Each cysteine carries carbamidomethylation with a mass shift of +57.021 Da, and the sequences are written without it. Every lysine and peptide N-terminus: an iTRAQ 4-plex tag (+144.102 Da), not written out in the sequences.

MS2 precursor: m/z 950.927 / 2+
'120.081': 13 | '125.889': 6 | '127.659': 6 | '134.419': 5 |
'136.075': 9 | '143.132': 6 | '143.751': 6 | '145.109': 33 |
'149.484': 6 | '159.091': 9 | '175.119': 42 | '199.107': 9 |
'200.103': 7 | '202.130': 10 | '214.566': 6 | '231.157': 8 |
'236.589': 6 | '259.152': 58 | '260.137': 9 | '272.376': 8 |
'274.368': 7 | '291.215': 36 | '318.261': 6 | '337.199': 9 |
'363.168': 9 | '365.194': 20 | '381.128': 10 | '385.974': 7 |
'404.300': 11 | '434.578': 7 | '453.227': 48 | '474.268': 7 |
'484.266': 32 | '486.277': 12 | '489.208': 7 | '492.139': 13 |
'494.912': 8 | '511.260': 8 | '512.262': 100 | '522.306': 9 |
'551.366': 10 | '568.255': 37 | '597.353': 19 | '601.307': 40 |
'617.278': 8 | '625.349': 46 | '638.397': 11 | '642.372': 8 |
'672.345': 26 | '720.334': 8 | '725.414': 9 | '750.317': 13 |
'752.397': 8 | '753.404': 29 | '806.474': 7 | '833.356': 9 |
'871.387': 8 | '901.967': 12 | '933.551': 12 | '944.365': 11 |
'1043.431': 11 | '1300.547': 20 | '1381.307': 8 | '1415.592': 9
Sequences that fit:
1. NINDAWVCTN[Deamidated]DMFR (confident, 99%)
Formula: C78[13C]3H121N22[15N]O26S2
Monoisotopic mass: 1899.8366 Da
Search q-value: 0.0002
Neutral mass: 1899.839 Da
Assigned peaks: 175.119 y_1, 453.227 y_3, 568.255 y_4, 944.365 y_7, 1043.431 y_8, 1300.547 y_10, 259.152 b_1, 486.277 b_3, 601.307 b_4, 672.345 b_5, 231.157 a_1, 492.139 internal CTN[Deamidated]D, 120.081 imm(F), 159.091 imm(W), 145.109 cleaved tag

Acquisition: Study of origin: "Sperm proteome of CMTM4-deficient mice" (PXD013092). The material is from Mus musculus. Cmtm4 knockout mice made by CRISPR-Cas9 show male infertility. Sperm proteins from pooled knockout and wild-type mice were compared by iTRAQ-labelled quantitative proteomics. Sample conditions: material: sperm; itraq mix: Cmtm4 knockout and wild type. The digestion used trypsin. Note that the instrument was Q Exactive.